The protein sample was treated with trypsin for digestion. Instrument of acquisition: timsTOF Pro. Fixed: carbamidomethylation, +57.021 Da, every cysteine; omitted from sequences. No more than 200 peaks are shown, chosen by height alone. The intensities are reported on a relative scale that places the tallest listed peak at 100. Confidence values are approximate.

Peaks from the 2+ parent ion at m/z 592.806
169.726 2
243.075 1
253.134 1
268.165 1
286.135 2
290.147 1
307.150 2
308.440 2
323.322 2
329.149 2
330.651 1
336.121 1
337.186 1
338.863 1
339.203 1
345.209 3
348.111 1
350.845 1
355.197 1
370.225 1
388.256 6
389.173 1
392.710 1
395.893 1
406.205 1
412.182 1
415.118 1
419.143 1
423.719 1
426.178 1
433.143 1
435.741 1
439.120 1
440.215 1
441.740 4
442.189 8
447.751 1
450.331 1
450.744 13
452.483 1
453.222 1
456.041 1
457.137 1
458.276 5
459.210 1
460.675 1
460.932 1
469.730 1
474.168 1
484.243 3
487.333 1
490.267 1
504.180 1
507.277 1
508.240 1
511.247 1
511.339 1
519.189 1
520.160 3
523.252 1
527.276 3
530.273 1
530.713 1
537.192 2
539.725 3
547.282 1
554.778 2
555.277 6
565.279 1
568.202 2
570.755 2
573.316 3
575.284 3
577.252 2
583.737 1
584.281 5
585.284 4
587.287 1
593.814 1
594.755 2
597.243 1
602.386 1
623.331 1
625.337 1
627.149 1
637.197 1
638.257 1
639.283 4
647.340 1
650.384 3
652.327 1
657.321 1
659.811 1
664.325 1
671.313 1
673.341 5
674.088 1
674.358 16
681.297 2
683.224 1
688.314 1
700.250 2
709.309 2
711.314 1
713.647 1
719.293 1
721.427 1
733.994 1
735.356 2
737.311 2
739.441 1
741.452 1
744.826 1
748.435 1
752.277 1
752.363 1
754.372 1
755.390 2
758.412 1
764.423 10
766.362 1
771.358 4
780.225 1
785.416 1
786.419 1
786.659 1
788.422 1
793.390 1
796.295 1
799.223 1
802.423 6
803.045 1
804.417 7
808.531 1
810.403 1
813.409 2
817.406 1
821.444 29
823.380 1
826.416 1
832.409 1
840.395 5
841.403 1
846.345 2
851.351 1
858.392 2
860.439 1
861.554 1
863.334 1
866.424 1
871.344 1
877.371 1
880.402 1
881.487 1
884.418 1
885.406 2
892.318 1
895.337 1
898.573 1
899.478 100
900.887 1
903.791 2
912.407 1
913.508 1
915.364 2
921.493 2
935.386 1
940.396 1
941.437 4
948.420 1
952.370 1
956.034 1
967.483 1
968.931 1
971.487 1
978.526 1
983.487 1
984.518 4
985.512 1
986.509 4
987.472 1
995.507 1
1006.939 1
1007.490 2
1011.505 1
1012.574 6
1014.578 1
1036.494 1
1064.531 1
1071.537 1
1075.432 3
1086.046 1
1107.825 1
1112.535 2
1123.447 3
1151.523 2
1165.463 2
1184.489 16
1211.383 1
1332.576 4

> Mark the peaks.
- y3, 345.21
- y5, 573.32
- y6, 674.36
- y7, 802.42
- y8, 899.48
- y9, 1012.57
- b3, 286.14
- b5, 511.25
- b8, 840.40
- y7-NH3, 785.42
- y7-H2O++, 392.71
- y8-H2O, 881.49
- y8-NH3++, 441.74
- b7-H2O, 709.31
- b8-NH3, 823.38
- p-NH3++, 584.28
- internal PQTD, 442.19
- internal PQTDIP, 652.33
- y7-NH3 isotope, 786.42
- b8 isotope, 841.40

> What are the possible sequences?
  GDLPQTDIPTK [0.99]

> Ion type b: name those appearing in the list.
b3, b5 and b8.

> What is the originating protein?
leucine--tRNA ligase (PDIGIT_LOCUS1288, A0A9W4U507), residues 702 to 712.

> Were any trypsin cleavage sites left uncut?
None.

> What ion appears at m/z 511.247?
Ion b5 is the peak at m/z 511.247: the first 5 residues (GDLPQ), charge 1+.